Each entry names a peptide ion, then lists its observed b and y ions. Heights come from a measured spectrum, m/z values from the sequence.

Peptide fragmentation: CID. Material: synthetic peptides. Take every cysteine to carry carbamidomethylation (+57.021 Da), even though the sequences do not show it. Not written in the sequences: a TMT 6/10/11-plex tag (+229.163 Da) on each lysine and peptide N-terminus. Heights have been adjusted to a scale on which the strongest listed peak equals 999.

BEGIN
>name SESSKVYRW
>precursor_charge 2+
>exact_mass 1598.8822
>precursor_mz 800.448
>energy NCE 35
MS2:
    [317.20 40] b1
    [361.20 40] y2
    [446.24 150] b2
    [489.29 70] b5++
    [524.26 70] y3
    [533.28 40] b3
    [534.31 20] y6++
    [538.82 100] b6++
    [577.83 260] y7++
    [620.31 180] b4
    [623.33 60] y4
    [642.35 50] y8++
    [698.40 999] b8++
    [977.57 70] b5
    [980.59 50] y5
    [1067.62 60] y6
    [1076.64 70] b6
    [1154.65 190] y7
    [1239.70 60] b7
    [1283.69 60] y8
END

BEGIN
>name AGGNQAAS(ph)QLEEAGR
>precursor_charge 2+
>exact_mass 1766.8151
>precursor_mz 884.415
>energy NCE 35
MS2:
    [301.21 130] b1
    [303.18 340] y3
    [358.23 110] b2
    [401.71 40] y7++
    [415.25 150] b3
    [432.22 569] y4
    [485.21 30] y8++
    [520.72 90] y9++
    [529.29 300] b4
    [556.24 50] y10++
    [561.26 270] y5
    [620.27 40] y11++
    [657.35 519] b5
    [674.35 509] y6
    [677.29 60] y12++
    [705.80 80] y13++
    [728.39 529] b6
    [734.31 180] y14++
    [799.43 899] b7
    [802.41 999] y7
    [966.42 90] b8
    [969.40 230] y8
    [1040.44 150] y9
    [1094.48 50] b9
    [1111.48 260] y10
    [1207.57 160] b10
    [1239.54 190] y11
    [1336.61 280] b11
    [1353.58 100] y12
    [1410.60 120] y13
    [1465.65 290] b12
    [1467.62 110] y14
    [1536.69 70] b13
    [1593.71 140] b14
END

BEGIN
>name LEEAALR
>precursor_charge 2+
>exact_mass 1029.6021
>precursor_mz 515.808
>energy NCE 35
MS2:
    [175.12 300] y1
    [288.20 30] y2
    [343.25 160] b1
    [344.68 20] y6++
    [359.24 30] y3
    [430.28 639] y4
    [472.30 330] b2
    [559.32 300] y5
    [601.34 599] b3
    [672.38 400] b4
    [688.36 270] y6
    [743.41 999] b5
    [856.50 500] b6
END

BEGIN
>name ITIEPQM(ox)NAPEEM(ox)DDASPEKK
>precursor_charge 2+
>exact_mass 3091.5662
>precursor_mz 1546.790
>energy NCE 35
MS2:
    [557.39 68] b3
    [686.43 454] b4
    [733.53 114] y2
    [911.54 68] b6
    [959.63 409] y4
    [960.98 45] y13++
    [1046.66 114] y5
    [1058.58 45] b7
    [1091.52 23] y15++
    [1117.70 999] y6
    [1172.62 182] b8
    [1204.08 250] y17++
    [1232.73 500] y7
    [1243.66 272] b9
    [1325.14 23] y19++
    [1340.71 23] b10
    [1347.75 45] y8
    [1359.16 45] b20++
    [1375.67 182] y20++
    [1469.75 136] b11
    [1494.79 136] y9
    [1598.79 136] b12
    [1623.83 68] y10
    [1745.83 23] b13
    [1849.93 409] y12
    [1860.86 318] b14
    [1920.96 45] y13
    [1975.88 431] b15
END

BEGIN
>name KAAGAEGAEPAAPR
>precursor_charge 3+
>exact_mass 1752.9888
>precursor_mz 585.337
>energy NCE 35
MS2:
    [256.15 20] y5++
    [272.17 30] y2
    [294.22 50] b1++
    [329.74 60] b2++
    [343.21 20] y3
    [365.25 100] b3++
    [393.77 110] b4++
    [414.25 20] y4
    [429.28 140] b5++
    [493.81 370] b6++
    [511.30 609] y5
    [513.25 20] y11++
    [522.32 250] b7++
    [557.83 230] b8++
    [622.36 999] b9++
    [640.34 40] y6
    [670.88 100] b10++
    [706.40 200] b11++
    [711.38 40] y7
    [729.50 10] b3
    [741.92 100] b12++
    [768.40 180] y8
    [786.52 10] b4
    [790.45 30] b13++
    [857.56 20] b5
    [897.44 50] y9
    [968.48 20] y10
    [1025.50 50] y11
    [1096.54 20] y12
    [1114.66 10] b8
    [1167.58 20] y13
    [1243.70 20] b9
END

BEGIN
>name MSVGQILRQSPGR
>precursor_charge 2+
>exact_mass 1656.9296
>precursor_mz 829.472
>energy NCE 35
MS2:
    [329.19 187] y3
    [361.21 250] b1
    [416.23 187] y4
    [448.24 375] b2
    [527.81 62] y9++
    [544.28 312] y5
    [547.31 437] b3
    [557.83 250] b8++
    [604.33 375] b4
    [605.85 375] y11++
    [649.37 187] y12++
    [665.38 250] b10++
    [700.38 250] y6
    [732.39 500] b5
    [742.42 999] b12++
    [813.47 312] y7
    [845.48 437] b6
    [926.55 125] y8
    [958.56 437] b7
    [1054.61 125] y9
    [1111.63 62] y10
    [1114.66 437] b8
    [1242.72 187] b9
    [1329.75 312] b10
    [1483.83 375] b12
END

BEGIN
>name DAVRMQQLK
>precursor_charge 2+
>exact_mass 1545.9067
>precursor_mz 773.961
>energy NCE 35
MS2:
    [345.20 20] b1
    [376.28 130] y1
    [416.23 20] b2
    [489.36 30] y2
    [515.30 30] b3
    [516.81 10] y6++
    [529.78 20] b7++
    [566.35 20] y7++
    [586.33 30] b8++
    [601.87 999] y8++
    [617.42 40] y3
    [671.40 40] b4
    [745.48 130] y4
    [876.52 50] y5
    [930.50 20] b6
    [1032.62 20] y6
    [1058.56 30] b7
    [1171.65 70] b8
    [1202.72 30] y8
END

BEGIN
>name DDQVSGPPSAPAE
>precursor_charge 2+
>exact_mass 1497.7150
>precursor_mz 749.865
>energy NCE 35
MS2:
    [316.15 360] y3
    [345.20 80] b1
    [387.19 60] y4
    [460.22 20] b2
    [474.22 20] y5
    [571.27 10] y6
    [588.28 20] b3
    [668.33 190] y7
    [687.35 220] b4
    [725.35 160] y8
    [774.38 160] b5
    [812.38 190] y9
    [831.40 220] b6
    [911.45 30] y10
    [928.46 20] b7
    [1025.51 20] b8
    [1039.51 20] y11
    [1112.54 140] b9
    [1154.53 50] y12
    [1183.58 999] b10
END

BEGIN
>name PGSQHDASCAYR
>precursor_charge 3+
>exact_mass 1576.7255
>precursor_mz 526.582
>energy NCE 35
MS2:
    [175.12 50] y1
    [285.13 20] y4++
    [328.64 20] y5++
    [338.18 30] y2
    [368.70 649] b5++
    [409.22 70] y3
    [421.68 20] y7++
    [426.21 999] b6++
    [461.73 450] b7++
    [471.28 70] b3
    [490.21 270] y8++
    [505.25 450] b8++
    [554.24 20] y9++
    [569.25 150] y4
    [585.26 50] b9++
    [599.34 80] b4
    [620.78 180] b10++
    [626.26 10] y11++
    [656.28 490] y5
    [702.31 130] b11++
    [727.32 759] y6
    [736.39 30] b5
    [842.35 589] y7
    [851.42 10] b6
    [979.41 40] y8
    [1009.49 10] b8
END

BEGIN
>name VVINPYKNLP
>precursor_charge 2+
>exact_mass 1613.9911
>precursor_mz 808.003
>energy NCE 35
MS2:
    [329.24 60] b1
    [428.31 90] b2
    [541.39 80] b3
    [636.91 100] b7++
    [655.43 120] b4
    [693.93 450] b8++
    [700.46 20] y4
    [750.47 999] b9++
    [752.49 20] b5
    [863.52 10] y5
    [915.55 20] b6
    [960.57 130] y6
    [1074.61 80] y7
    [1187.70 50] y8
    [1286.77 50] y9
END

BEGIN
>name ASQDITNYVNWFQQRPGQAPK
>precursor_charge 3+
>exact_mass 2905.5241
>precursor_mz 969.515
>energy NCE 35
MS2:
    [301.21 182] b1
    [376.28 818] y1
    [473.33 363] y2
    [516.30 454] b3
    [544.37 91] y3
    [555.83 91] y8++
    [619.86 363] y9++
    [631.32 726] b4
    [693.40 182] y10++
    [729.45 91] y5
    [744.41 272] b5
    [786.44 726] y11++
    [826.50 818] y6
    [843.46 454] y12++
    [845.46 999] b6
    [892.99 272] y13++
    [1031.54 272] y15++
    [1041.02 545] b15++
    [1082.07 272] y16++
    [1089.55 454] b16++
    [1110.66 454] y8
    [1118.06 363] b17++
    [1122.56 272] b8
    [1138.61 726] y17++
    [1182.09 545] b18++
    [1196.12 363] y18++
    [1217.61 363] b19++
    [1221.63 272] b9
    [1238.72 91] y9
    [1260.15 272] y19++
    [1266.14 363] b20++
    [1303.67 454] y20++
    [1335.67 272] b10
    [1385.79 182] y10
    [1521.75 182] b11
    [1784.98 91] y13
    [1924.94 91] b14
END

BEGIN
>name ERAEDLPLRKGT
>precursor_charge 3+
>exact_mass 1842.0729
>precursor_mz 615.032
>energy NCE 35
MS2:
    [415.71 20] b5++
    [450.80 20] y6++
    [507.34 999] y7++
    [534.34 10] y3
    [564.85 50] y8++
    [715.39 20] b4
    [830.42 350] b5
END